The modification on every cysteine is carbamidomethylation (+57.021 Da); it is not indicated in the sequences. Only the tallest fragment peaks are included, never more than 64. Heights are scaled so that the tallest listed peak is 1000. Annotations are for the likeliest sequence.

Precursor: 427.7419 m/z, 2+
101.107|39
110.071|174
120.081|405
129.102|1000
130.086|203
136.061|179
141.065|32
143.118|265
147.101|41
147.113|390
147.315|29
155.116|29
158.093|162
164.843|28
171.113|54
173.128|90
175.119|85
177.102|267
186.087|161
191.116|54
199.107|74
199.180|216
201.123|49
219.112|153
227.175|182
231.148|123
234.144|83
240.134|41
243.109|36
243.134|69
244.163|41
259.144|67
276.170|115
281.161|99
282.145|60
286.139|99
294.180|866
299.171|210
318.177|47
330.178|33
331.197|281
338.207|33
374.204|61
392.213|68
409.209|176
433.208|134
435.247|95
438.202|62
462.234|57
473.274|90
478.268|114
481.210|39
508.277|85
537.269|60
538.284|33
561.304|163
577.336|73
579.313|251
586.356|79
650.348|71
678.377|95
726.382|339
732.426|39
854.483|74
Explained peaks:
147.113  y_1
294.180  y_2
409.209  y_3
508.277  y_4
579.313  y_5
726.382  y_6
276.170  b_2
561.304  b_5
129.102  y_1-H2O
130.086  y_1-NH3
259.144  b_2-NH3
330.178  b_3-NH3
101.107  a_1
286.139  internal-AVD
433.208  internal-FAVD
120.081  immonium F
Sequence: KFAVDFK, 99%
Modifications: none
Calculated monoisotopic mass: 853.4698 Da
Mass error: -0.6 ppm
Cleavages seen: 6 of 6
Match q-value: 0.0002
Order not shown by the fragments: none

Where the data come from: Sample conditions: material: cells. The proteins had been digested by trypsin. The instrument was Orbitrap Fusion Lumos.